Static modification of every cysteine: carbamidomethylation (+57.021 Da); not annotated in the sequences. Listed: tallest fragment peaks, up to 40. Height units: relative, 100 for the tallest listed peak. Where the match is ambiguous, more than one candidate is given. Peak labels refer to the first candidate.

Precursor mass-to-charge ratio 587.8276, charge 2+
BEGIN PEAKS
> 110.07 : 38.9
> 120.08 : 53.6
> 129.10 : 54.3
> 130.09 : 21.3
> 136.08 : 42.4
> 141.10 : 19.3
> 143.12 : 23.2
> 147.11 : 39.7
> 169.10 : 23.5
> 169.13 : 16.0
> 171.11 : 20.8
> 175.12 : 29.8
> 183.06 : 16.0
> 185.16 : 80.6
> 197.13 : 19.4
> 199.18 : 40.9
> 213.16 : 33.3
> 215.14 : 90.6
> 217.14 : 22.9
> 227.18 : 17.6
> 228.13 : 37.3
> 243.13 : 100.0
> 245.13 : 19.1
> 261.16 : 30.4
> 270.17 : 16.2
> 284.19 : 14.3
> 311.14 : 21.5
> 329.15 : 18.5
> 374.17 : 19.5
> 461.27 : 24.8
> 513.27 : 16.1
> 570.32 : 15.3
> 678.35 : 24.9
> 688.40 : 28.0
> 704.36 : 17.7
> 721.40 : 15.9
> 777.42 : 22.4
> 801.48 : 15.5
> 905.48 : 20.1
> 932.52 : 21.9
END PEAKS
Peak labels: 243.13 -> b2; 215.14 -> a2; 129.10 -> y1-H2O; 147.11 -> y1; 261.16 -> y2; 688.40 -> y6; 461.27 -> y4; 932.52 -> y8; 130.09 -> y1-NH3; 374.17 -> b3; 801.48 -> y7
Potential peptides:
1) LEMLVQSLNK 99%
Theoretical neutral mass: 1173.6427 Da
Intensity explained: 37%
Cleavages seen: 6 of 9
Measured neutral mass: 1173.641 Da
Order not fixed by the main ion series: L1-E2, V5-Q6, S7-L8

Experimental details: Organisms in this study: Spodoptera frugiperda and Trichoplusia ni. The sample: strain: Sf21; material: cells; extract: tryptic peptides, high pH reversed-phase prefractionated; method: MaxQuant Andromeda peak list, HCD FTMS. Digest: trypsin. Where isotope peaks gave a fragment's charge, it was converted to its singly charged m/z.